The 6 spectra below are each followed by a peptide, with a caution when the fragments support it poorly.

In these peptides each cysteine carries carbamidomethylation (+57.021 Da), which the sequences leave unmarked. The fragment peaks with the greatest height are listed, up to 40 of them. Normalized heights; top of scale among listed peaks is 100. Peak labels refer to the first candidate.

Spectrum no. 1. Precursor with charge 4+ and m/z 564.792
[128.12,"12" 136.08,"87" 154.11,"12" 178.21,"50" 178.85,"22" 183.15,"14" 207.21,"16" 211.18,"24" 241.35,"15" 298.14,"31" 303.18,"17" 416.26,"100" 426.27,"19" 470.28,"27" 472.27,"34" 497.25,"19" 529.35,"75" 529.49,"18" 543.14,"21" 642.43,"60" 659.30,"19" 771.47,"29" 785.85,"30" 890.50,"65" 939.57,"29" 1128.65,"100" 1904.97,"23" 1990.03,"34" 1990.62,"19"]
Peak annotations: none
Matches: no confident match
Measured neutral mass: 2255.139 Da

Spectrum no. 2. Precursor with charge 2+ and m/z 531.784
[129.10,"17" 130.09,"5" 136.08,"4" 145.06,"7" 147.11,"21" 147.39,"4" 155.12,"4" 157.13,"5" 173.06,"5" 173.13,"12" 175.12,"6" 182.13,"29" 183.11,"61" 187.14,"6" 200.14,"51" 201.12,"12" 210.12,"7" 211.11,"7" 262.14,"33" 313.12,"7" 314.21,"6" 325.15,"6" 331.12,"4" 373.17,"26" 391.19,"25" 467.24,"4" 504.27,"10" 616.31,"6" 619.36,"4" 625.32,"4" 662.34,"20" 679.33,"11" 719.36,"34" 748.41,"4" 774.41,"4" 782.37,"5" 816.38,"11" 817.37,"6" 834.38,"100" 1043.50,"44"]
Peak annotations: none
Matches: no peptide assigned
Measured neutral mass: 1061.553 Da

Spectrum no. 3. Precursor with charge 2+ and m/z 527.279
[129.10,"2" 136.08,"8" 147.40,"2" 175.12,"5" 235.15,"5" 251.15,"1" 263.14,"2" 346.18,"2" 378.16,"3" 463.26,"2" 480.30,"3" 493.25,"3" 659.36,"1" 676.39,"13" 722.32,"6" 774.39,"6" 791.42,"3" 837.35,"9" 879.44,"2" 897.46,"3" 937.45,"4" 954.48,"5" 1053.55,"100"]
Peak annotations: 175.12: y1; 676.39: y5; 791.42: y6; 954.48: y7; 263.14: b2; 378.16: b3; 879.44: b7; 659.36: y5-NH3; 774.39: y6-NH3; 937.45: y7-NH3; 235.15: a2; 1053.55: parent; 136.08: imm Y
Matches:
1. VYDMITRR (85%)
Molecular formula: C45H76N14O13S; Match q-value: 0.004; Measured neutral mass: 1052.543 Da; Order not shown by the fragments: M4-R7

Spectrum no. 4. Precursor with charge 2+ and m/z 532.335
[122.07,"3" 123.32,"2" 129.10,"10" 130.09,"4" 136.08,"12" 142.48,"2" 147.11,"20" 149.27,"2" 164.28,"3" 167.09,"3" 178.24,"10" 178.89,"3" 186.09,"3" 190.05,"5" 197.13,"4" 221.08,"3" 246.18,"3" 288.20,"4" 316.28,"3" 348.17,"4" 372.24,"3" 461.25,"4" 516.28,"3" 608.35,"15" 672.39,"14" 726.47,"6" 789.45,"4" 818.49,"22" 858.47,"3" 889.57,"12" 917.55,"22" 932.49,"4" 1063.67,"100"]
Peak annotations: 147.11: y1; 246.18: y2; 726.47: y6; 608.35: b5; 818.49: b7; 917.55: b8; 129.10: y1-H2O; 130.09: y1-NH3; 197.13: a2; 889.57: a8; 1063.67: parent
Matches:
1. [Gln->pyro-Glu]-QIINRPLVK (75%)
Measured neutral mass: 1062.655 Da

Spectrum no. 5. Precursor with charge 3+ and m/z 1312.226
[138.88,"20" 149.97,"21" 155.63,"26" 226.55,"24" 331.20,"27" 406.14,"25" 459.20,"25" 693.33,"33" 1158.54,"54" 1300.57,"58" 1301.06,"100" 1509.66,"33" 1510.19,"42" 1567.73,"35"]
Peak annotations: 1158.54: y11; 1300.57: y25^2+; 459.20: b4; 1509.66: b29^2+
Matches:
1. [Acetyl]-MLDGESQDNGFVETEQRPNGGGDEGDALGSHESSQSR (60%)
Measured neutral mass: 3933.656 Da

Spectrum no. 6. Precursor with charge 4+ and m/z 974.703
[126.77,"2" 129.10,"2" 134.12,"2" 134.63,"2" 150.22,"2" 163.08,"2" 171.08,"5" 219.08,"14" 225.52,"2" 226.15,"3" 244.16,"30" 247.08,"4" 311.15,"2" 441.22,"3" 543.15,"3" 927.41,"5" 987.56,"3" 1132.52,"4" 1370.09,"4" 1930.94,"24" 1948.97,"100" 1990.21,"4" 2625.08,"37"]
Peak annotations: 244.16: y2; 247.08: b2; 927.41: b9; 2625.08: b25; 129.10: y1-H2O; 226.15: y2-H2O; 219.08: a2
Matches:
1. DMQQGGGPRPPPYDDNYAGHDQGNGLATNSTEVLVPK (60%)
Measured neutral mass: 3894.783 Da

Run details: Species in the dataset: Spodoptera frugiperda and Trichoplusia ni. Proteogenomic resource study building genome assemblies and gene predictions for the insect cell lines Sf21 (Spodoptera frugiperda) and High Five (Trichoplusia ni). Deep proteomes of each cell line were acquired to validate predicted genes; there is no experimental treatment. The digest was prepared with trypsin. Fragments with a clear isotope pattern were recalculated as singly charged ions.